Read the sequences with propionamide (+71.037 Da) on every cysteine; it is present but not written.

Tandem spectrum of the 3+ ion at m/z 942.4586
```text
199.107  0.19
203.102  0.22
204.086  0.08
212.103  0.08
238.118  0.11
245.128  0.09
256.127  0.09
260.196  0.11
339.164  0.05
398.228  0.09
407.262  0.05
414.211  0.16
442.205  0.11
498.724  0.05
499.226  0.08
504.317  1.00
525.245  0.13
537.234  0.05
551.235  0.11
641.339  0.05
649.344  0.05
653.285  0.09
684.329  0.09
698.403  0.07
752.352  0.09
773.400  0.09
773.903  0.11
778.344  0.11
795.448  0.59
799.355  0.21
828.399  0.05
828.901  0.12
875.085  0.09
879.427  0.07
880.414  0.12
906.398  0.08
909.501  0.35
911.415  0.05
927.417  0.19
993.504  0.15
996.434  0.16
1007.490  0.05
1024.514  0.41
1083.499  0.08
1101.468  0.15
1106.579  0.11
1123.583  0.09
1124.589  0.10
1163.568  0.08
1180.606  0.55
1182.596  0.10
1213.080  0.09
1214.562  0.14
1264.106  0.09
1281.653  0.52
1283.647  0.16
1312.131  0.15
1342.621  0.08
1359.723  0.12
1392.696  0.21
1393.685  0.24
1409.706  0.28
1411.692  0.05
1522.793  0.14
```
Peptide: TTPTGWT(fo)LDQCIQTGVDNPGHPFIK
Assignment confidence: 0.75
Alternative assignments: TTPT(fo)GWTLDQCIQTGVDNPGHPFIK (confidence 0.10); another sequence or form (confidence 0.15)
Assignments for the first candidate:
```text
199.107  0.19 = int. TP
203.102  0.22 = b2
204.086  0.08 = ?
212.103  0.08 = int. NP
238.118  0.11 = int. PTG-H2O
245.128  0.09 = int. PF
256.127  0.09 = int. PTG
260.196  0.11 = y2
339.164  0.05 = ?
398.228  0.09 = y7(2+)
407.262  0.05 = y3
414.211  0.16 = ?
442.205  0.11 = int. PTGW
498.724  0.05 = ?
499.226  0.08 = ?
504.317  1.00 = y4
525.245  0.13 = ?
537.234  0.05 = ?
551.235  0.11 = ?
641.339  0.05 = y12(2+)
649.344  0.05 = int. PGHPFI
653.285  0.09 = ?
684.329  0.09 = int. PTGWT(fo)L
698.403  0.07 = y6
752.352  0.09 = ?
773.400  0.09 = ?
773.903  0.11 = ?
778.344  0.11 = ?
795.448  0.59 = y7
799.355  0.21 = ?
828.399  0.05 = ?
828.901  0.12 = ?
875.085  0.09 = y23(3+)
879.427  0.07 = ?
880.414  0.12 = ?
906.398  0.08 = ?
909.501  0.35 = y8
911.415  0.05 = ?
927.417  0.19 = ?
993.504  0.15 = ?
996.434  0.16 = ?
1007.490  0.05 = y9-NH3
1024.514  0.41 = y9
1083.499  0.08 = ?
1101.468  0.15 = ?
1106.579  0.11 = ?
1123.583  0.09 = y10
1124.589  0.10 = y10 iso1
1163.568  0.08 = y11-NH3
1180.606  0.55 = y11
1182.596  0.10 = ?
1213.080  0.09 = y21(2+)
1214.562  0.14 = ?
1264.106  0.09 = ?
1281.653  0.52 = y12
1283.647  0.16 = ?
1312.131  0.15 = y23(2+)
1342.621  0.08 = ?
1359.723  0.12 = ?
1392.696  0.21 = y13-NH3
1393.685  0.24 = ?
1409.706  0.28 = y13
1411.692  0.05 = ?
1522.793  0.14 = y14
```

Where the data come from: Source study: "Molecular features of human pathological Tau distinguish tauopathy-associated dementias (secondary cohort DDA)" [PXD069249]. The sample was prepared from Homo sapiens. Pathological Tau was isolated from post-mortem brain tissue of people with different tauopathies to find disease-specific molecular features. This subset compares progressive supranuclear palsy, corticobasal degeneration and Pick's disease in one brain region (Brodmann area 39). Sample details: material: brain tissue, Brodmann area 39; extract: sarkosyl-insoluble fraction; clinical group: progressive supranuclear palsy. The proteins had been digested by trypsin. Instrument and fragmentation method: Q Exactive HF, HCD.